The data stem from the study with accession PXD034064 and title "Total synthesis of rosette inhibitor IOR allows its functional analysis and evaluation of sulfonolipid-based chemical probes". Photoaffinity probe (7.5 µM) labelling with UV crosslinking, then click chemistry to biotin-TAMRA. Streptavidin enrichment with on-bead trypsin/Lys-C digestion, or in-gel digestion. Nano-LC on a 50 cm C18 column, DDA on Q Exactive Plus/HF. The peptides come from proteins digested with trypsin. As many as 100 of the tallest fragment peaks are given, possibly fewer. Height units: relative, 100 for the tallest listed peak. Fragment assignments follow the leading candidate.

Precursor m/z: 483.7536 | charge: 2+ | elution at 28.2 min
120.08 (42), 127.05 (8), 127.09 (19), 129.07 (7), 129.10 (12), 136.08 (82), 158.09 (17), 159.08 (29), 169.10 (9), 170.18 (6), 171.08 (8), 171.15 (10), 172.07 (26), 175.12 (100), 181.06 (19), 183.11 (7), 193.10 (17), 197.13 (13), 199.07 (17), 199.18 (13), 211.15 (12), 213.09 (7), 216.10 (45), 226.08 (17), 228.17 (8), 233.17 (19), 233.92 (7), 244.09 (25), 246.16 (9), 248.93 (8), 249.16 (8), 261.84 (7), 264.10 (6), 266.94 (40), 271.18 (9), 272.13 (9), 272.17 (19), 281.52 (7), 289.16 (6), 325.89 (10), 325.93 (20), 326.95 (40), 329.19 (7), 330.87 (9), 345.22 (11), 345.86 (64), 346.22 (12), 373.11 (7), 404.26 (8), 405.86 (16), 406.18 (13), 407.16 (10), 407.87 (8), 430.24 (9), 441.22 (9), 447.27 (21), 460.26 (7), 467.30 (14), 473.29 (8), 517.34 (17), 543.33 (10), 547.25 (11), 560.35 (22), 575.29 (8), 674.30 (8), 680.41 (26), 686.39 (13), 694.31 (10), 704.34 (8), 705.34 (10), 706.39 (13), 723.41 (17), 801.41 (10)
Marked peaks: 136.08 (immonium Y), 158.09 (y1-NH3), 175.12 (y1), 216.10 (a2), 226.08 (b2-H2O), 244.09 (b2), 329.19 (y2-NH3), 346.22 (y2), 407.16 (b3), 430.24 (y3-NH3), 447.27 (y3), 543.33 (y4-NH3), 560.35 (y4), 706.39 (y5-NH3), 723.41 (y5)
Possible sequences:
  NEYLTK[Carbamyl]R (good)
Modifications: carbamylation on K6 | Molecular formula: C41H67N13O14 | Error: -0.4 ppm | Matched intensity: 34% | Bonds covered: 5 of 6 | From protein: Single-stranded RNA 5'-3' exonuclease (PTSG_04003, F2U7H9) | Organism: Salpingoeca rosetta | Neutral mass: 965.493 Da | Residues whose order the peaks leave open: N1-E2